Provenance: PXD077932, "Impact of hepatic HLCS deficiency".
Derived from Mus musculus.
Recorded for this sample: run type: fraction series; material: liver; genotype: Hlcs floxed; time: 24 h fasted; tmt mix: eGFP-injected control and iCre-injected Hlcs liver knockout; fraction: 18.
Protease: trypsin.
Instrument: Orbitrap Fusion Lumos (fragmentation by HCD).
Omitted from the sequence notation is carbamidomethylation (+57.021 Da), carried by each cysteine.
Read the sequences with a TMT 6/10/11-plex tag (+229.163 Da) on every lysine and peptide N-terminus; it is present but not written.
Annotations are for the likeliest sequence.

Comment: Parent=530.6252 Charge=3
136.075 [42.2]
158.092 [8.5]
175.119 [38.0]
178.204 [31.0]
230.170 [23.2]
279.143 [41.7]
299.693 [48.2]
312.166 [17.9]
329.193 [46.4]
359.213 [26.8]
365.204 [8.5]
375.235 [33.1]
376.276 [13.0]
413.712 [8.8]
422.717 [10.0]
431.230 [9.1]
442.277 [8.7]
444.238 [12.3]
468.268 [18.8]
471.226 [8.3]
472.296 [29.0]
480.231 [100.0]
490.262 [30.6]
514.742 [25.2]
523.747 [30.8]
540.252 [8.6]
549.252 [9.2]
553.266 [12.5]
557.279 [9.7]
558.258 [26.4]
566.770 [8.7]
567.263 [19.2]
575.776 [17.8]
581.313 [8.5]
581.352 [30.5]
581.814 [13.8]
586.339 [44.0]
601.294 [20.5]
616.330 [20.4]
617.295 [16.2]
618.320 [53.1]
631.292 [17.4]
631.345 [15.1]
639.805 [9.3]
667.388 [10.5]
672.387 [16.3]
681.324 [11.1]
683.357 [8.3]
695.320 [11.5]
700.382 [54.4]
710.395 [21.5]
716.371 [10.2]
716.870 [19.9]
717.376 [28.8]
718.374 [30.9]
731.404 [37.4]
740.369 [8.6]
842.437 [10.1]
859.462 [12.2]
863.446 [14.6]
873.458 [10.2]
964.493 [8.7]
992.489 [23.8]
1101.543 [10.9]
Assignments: 136.075 is imm Y, 158.092 is y1-NH3, 175.119 is y1, 230.170 is intact tag, 299.693 is y5^2, 312.166 is y3-NH3, 329.193 is y3, 359.213 is b1, 468.268 is y4-NH3, 472.296 is b2, 581.352 is y5-NH3, 586.339 is b3, 616.330 is y10^2, 631.345 is b8^2, 672.387 is a4, 683.357 is b4-NH3, 700.382 is b4, 710.395 is y6-NH3, 863.446 is b5, 873.458 is y7-NH3, 964.493 is a6, 992.489 is b6, 1101.543 is y9-NH3
First choice: ELNNYEIRPGR 0.99
Modified residues: only the fixed ones
Molecular formula: C66[13C]4H113N20[15N]O21
Monoisotopic mass: 1588.8524 Da
Precursor mass error: +0.8 ppm
Intensity explained: 42%
Taxon: Mus musculus
Neutral mass: 1588.854 Da